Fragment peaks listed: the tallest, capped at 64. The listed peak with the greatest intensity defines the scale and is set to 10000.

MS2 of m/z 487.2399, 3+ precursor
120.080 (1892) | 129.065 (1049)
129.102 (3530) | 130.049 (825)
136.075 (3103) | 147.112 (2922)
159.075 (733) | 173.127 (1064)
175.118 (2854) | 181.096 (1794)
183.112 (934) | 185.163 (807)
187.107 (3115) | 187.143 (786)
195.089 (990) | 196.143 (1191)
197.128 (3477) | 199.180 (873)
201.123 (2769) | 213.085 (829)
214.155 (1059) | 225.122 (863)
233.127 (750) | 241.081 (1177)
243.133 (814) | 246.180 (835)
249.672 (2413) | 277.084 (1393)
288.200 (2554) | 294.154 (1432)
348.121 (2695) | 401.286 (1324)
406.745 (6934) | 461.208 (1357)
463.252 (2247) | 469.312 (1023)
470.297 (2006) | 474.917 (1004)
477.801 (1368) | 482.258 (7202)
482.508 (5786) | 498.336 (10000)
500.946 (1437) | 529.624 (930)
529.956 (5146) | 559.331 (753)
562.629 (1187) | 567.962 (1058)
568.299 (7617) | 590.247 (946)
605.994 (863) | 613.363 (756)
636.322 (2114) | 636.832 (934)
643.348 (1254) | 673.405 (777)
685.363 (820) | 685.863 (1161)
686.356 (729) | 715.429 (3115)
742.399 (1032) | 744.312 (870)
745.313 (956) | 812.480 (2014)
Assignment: M(ox)EALEQEDPIIR
How sure: very strong, 99%
Modified residues: oxidation on M1; Chemical formula: C61H102N16O23S; Monoisotopic mass: 1458.7024 Da; Error: -3.1 ppm; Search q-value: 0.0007; Protein: CCR4-NOT transcription complex subunit 11 (ntl-11, Q9NA34); Protein positions: 254-265; Organism: Caenorhabditis elegans
Fragment matches:
175.118,y1
213.085,b2-64
249.672,y4^2
277.084,b2
288.200,y2
348.121,b3
401.286,y3
461.208,b4
498.336,y4
590.247,b5
613.363,y5
742.399,y6

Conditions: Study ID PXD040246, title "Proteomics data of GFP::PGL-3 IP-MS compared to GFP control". Sample from Caenorhabditis elegans. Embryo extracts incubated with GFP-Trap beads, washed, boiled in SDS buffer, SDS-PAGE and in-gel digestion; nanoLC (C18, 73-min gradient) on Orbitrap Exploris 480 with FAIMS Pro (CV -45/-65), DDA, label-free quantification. The sample: material: embryos; treatment: heat stress (26 °C); extract: GFP-Trap immunoprecipitation. Cleaved with trypsin. Acquisition: HCD on Orbitrap Exploris 480.